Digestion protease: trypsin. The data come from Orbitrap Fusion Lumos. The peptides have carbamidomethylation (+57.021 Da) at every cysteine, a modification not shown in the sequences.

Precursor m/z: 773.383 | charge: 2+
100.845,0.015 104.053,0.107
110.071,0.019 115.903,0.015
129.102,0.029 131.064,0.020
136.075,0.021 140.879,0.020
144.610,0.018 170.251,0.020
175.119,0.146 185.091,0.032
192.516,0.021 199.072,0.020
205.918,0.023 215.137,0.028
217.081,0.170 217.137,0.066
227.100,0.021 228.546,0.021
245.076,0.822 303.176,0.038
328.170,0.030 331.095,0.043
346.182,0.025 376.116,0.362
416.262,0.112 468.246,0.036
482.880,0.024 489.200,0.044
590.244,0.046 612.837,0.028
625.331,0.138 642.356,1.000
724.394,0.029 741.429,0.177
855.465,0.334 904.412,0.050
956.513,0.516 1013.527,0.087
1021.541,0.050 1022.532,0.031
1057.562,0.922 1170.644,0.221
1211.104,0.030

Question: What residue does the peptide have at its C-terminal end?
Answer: Arginine (R).

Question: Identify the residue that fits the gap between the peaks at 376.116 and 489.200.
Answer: Spacing 113.084 -> leucine or isoleucine (L/I), residue mass 113.084.

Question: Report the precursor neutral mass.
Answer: 1544.751 Da, obtained as 2 × (m/z − 1.00728).

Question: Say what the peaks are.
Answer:
y5+: 642.356
y9+: 1057.562
b2+: 245.076
y8+: 956.513
b3+: 376.116
y7+: 855.465
y10+: 1170.644
y6+: 741.429
a2+: 217.081
y1+: 175.119
y5-NH3+: 625.331
y3+: 416.262
imm(M): 104.053
b8+: 904.412
b5+: 590.244
b4+: 489.200
y2+: 303.176
internal-PEIQ: 468.246
y6-NH3+: 724.394
internal-LT: 215.137
internal-PE: 227.100

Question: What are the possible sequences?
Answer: DEMLTTNVPEIQR [firm, 99%]

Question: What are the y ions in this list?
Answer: y1, y2, y3, y5, y6, y7, y8, y9 and y10.

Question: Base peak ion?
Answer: What appears at m/z 642.356 is y5+, namely the last 5 residues (PEIQR), charge 1+.

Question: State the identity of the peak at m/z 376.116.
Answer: It is b3+ at m/z 376.116: the first 3 residues (DEM), charge 1+.